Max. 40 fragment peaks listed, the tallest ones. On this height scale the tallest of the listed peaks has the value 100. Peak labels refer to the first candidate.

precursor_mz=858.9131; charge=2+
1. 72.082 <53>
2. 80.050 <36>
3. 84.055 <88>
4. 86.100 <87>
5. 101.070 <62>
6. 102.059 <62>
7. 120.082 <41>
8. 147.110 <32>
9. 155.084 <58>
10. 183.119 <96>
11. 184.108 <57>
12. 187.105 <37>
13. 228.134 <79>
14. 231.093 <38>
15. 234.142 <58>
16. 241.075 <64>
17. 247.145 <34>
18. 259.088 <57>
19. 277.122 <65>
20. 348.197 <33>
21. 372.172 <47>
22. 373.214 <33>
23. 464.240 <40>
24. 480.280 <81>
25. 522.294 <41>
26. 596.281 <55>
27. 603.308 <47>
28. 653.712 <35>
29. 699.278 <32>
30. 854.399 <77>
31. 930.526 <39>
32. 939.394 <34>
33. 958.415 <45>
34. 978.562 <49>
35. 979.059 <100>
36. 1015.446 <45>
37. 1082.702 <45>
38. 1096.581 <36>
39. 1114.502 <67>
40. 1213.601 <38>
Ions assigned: 147.110: y1, 234.142: y2, 464.240: y4, 958.415: y8, 1015.446: y9, 1114.502: y10, 1213.601: y11, 228.134: b2, 603.308: b5, 86.100: a1, 72.082: immonium V, 120.082: immonium F
Peptide candidates:
1. LNFEVVGFSEMTESK (99%)
PTMs: none; Formula: C76H117N17O26S; Theoretical neutral mass: 1715.8076 Da; Mass error: +2.3 ppm; Explained intensity: 30%; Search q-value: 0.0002; Species: Apis mellifera; Order not shown by the fragments: L1-N2, F3-E4, F8-M11, T12-E13

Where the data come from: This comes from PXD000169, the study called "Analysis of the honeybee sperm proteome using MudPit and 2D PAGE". The sample was obtained from Apis mellifera. Semen from mature males pooled, sperm pelleted by repeated centrifugation in Hayes solution; trypsin digestion; MudPIT: strong cation exchange then C18 reverse-phase HPLC on Agilent QTOF; 2D PAGE spots on C18 with Agilent ion trap. The sample: material: sperm; time: adult male, 2-3 weeks after emergence; method: MudPIT, strong cation exchange then C18, Agilent QTOF. Cleaved with trypsin.